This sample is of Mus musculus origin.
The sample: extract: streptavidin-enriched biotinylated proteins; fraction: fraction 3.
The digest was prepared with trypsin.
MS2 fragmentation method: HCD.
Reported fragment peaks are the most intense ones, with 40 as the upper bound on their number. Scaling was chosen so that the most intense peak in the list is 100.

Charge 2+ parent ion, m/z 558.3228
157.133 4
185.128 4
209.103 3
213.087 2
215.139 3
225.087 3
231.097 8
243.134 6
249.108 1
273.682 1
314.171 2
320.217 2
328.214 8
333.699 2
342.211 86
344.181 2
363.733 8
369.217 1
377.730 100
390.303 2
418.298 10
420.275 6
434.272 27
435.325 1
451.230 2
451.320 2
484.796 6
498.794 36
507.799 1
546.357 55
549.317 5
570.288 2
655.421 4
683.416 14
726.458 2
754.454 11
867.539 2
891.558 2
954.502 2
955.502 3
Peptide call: [+304.2071]-IQHALET (confident, 98%)
Mods: a TMTpro tag on the N-terminus
Mass error: +0.3 ppm
Intensity explained: 69%
Neutral mass: 1114.631 Da
Termini: one end was not made by the enzyme
Residues the ladder does not order: none
Assigned peaks: {"y2": 249.108, "y5": 570.288, "b1": 418.298, "b2": 546.357, "b3": 683.416, "b4": 754.454, "b4(2+)": 377.730, "b5": 867.539, "b5(2+)": 434.272, "b6(2+)": 498.794, "y2-H2O": 231.097, "y3-H2O": 344.181, "b4-NH3(2+)": 369.217, "a1": 390.303, "a3": 655.421, "a4": 726.458, "parent-H2O(2+)": 549.317, "internal-AL-CO": 157.133, "internal-AL": 185.128, "internal-HA": 209.103, "internal-LE-CO": 215.139, "internal-LE": 243.134, "internal-ALE": 314.171, "internal-HALE": 451.230}